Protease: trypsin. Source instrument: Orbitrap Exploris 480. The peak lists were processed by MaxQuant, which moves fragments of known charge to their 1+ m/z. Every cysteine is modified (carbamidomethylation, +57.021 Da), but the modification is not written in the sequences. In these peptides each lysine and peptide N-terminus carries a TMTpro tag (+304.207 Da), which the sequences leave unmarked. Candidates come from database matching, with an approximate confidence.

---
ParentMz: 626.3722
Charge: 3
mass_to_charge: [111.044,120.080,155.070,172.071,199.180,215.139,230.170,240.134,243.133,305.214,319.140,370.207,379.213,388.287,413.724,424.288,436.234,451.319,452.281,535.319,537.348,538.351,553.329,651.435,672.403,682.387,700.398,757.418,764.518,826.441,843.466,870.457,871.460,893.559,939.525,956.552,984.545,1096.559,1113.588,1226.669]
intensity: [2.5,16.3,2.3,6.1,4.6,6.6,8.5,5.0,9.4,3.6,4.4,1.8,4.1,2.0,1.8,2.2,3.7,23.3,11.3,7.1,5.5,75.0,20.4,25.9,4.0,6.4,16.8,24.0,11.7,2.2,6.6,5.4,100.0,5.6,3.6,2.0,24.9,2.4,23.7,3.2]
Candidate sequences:
1. FTFGNIELISK | very strong
PTMs: only the fixed ones
Molecular formula: C76[13C]14H143N15[15N]4O23
Calculated monoisotopic mass: 1876.0955 Da
Mass error: -0.4 ppm
Bonds covered: 10 of 10
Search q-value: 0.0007
Peaks accounted for: 120.080: imm F, 172.071: int. GN, 215.139: int. IE-28, 243.133: int. IE, 305.214: whole tag, 319.140: int. FGN, 424.288: a1, 451.319: y1, 452.281: b1, 535.319: b2-18, 538.351: y2, 553.329: b2, 651.435: y3, 672.403: a3, 682.387: b3-18, 700.398: b3, 757.418: b4, 764.518: y4, 843.466: a5, 871.460: b5, 893.559: y5, 956.552: a6, 984.545: b6, 1096.559: b7-17, 1113.588: b7, 1226.669: b8